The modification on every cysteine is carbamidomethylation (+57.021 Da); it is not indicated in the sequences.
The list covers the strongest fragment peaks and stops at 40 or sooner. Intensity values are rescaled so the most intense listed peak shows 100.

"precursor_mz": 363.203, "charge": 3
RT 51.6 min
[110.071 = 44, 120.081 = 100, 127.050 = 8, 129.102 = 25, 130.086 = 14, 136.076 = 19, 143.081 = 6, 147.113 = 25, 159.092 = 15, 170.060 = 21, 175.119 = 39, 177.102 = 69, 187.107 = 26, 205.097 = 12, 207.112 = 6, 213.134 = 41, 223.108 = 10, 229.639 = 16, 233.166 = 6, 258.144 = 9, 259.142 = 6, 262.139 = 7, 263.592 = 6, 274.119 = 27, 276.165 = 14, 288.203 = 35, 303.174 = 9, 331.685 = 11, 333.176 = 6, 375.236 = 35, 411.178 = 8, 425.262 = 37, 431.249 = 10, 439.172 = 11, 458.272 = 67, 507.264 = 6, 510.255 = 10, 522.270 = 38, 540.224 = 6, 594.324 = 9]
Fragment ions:
- y1 +K, 147.11
- y3 +GE, 333.18
- b2 +KE, 258.14
- y1-H2O, 129.10
- y1-NH3, 130.09
Likeliest peptide: KEIAAELGEK [90%]
Modified residues: none; Molecular formula: C47H82N12O17; Calculated monoisotopic mass: 1086.5921 Da; Bonds covered: 3 of 9; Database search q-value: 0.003; Protein match: Nucleolar protein 9 (Nop9, Q8BMC4); Protein positions: 578-587; Organism: Mus musculus; Neutral mass: 1086.587 Da; Order not shown by the fragments: K1-E2, I3-L7, G8-E9

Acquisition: The sample derives from Mus musculus. The proteins underwent trypsin digestion. Fragmentation: HCD; instrument: Orbitrap Exploris 480.